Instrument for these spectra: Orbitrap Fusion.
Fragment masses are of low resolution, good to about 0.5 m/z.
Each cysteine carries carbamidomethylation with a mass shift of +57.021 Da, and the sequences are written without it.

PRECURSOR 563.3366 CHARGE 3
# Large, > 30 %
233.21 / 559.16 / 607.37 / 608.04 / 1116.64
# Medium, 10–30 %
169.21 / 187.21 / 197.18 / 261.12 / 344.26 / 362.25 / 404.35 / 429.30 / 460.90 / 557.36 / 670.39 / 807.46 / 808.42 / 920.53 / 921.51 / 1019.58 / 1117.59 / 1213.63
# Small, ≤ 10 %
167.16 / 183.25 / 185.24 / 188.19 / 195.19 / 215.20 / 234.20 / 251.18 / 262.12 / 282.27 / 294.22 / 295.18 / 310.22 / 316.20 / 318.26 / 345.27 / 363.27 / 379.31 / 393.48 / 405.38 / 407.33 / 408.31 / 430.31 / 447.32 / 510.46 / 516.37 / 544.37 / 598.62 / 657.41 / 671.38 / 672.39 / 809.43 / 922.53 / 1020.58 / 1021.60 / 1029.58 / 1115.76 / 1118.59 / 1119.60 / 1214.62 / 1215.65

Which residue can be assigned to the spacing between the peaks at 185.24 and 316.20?
Gap 130.96: methionine (M), residue mass 131.04.

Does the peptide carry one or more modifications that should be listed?
Yes, it bears a heavy SILAC label on R14.

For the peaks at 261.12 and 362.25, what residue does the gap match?
A difference of 101.13 is observed; it matches threonine (T), residue mass 101.05.

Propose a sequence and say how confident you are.
FLTLPPVLHLQLMR[Label:13C(6)15N(4)]
Conf.: very strong

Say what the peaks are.
ion	m/z
y1	185.24
y2	316.20
y3	429.30
y3++	215.20
y5	670.39
y6	807.46
y6++	404.35
y7	920.53
y7++	460.90
y8	1019.58
y8++	510.46
y9	1116.64
y9++	559.16
y10	1213.63
y10++	607.37
b2	261.12
b3	362.25
y1-H2O	167.16
b3-H2O	344.26
a2	233.21
a4	447.32
a5	544.37
b3 isotope	363.27
y3 isotope	430.31
y5 isotope	671.38
y6 isotope	808.42
y7 isotope	921.51
y8 isotope	1020.58
y9 isotope	1117.59
y10 isotope	1214.62